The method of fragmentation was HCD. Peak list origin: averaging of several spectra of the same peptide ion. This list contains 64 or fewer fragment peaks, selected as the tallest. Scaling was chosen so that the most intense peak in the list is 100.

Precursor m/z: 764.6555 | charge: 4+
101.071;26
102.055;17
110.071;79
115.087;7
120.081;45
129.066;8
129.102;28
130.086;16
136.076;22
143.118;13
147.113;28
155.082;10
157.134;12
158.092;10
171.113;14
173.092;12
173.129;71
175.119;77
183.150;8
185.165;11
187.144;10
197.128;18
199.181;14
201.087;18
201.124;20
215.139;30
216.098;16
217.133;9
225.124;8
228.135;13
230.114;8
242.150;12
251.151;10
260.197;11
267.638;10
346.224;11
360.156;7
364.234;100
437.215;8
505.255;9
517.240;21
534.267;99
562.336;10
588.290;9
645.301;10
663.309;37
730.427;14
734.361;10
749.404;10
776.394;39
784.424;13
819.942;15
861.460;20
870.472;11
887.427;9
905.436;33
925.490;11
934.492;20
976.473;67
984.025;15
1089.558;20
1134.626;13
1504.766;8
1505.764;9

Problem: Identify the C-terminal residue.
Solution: R, that is, arginine.

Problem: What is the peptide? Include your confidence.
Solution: LLHPTPALSGFPHQAATQVIAELEPFDR (99%)

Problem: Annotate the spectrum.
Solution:
- 175.12: y1
- 437.22: y3
- 534.27: y4
- 267.64: y4 2+
- 663.31: y5
- 776.39: y6
- 905.44: y7
- 976.47: y8
- 1089.56: y9
- 364.23: b3
- 562.34: b5
- 730.43: b7
- 1134.63: b11
- 784.42: b15 2+
- 819.94: b16 2+
- 870.47: b17 2+
- 934.49: b18 2+
- 984.03: b19 2+
- 158.09: y1-NH3
- 517.24: y4-NH3
- 645.30: y5-H2O
- 887.43: y7-H2O
- 346.22: b3-H2O
- 861.46: b17-H2O 2+
- 925.49: b18-H2O 2+
- 199.18: a2
- 155.08: int AT-H2O
- 173.09: int AT
- 173.13: int LS-CO
- 201.09: int AE
- 201.12: int LS
- 228.14: int QV
- 230.11: int TQ
- 251.15: int LH
- 360.16: int PFD
- 505.26: int PHQAA
- 101.07: imm. Q
- 102.06: imm. E
- 110.07: imm. H
- 120.08: imm. F

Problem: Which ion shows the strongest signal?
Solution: m/z 364.234 is assigned as b3, that is, the first 3 residues (LLH), charge 1+.

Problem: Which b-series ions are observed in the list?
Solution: b3, b5, b7, b11, b15, b16, b17, b18 and b19.

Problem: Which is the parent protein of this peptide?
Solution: Isochorismate synthase EntC (entC, P0AEJ2), residues 297 to 324.

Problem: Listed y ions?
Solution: y1, y3, y4, y5, y6, y7, y8 and y9.